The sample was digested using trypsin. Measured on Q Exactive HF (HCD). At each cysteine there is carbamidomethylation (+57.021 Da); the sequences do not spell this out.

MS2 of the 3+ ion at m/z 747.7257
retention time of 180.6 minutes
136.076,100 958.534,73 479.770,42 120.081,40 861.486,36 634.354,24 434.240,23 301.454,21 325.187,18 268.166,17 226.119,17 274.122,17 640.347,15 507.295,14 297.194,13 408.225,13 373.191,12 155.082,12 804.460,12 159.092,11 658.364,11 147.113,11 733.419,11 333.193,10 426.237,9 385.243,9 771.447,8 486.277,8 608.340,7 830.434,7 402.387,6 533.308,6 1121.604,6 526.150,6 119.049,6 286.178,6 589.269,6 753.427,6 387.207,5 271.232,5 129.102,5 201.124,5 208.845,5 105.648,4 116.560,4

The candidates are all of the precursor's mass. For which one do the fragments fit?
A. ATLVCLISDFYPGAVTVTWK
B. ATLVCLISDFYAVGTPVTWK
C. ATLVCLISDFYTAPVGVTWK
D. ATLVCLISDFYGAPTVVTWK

A = ATLVCLISDFYPGAVTVTWK.

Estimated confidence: 99%
Assignments:
- y1+, 147.113
- y2+, 333.193
- y3+, 434.240
- y4+, 533.308
- y5+, 634.354
- y6+, 733.419
- y7+, 804.460
- y8+, 861.486
- y9+, 958.534
- y9++, 479.770
- y10+, 1121.604
- b3+, 286.178
- b4+, 385.243
- b6+, 658.364
- b7+, 771.447
- y1-H2O+, 129.102
- b2-H2O+, 155.082
- b3-H2O+, 268.166
- b6-H2O+, 640.347
- b7-H2O+, 753.427
- int IS, 201.124
- int PGA, 226.119
- int CL, 274.122
- int PGAV, 325.187
- int LVC, 373.191
- int CLI, 387.207
- int PGAVT, 426.237
- int LVCL, 486.277
- imm F, 120.081
- imm Y, 136.076
- imm W, 159.092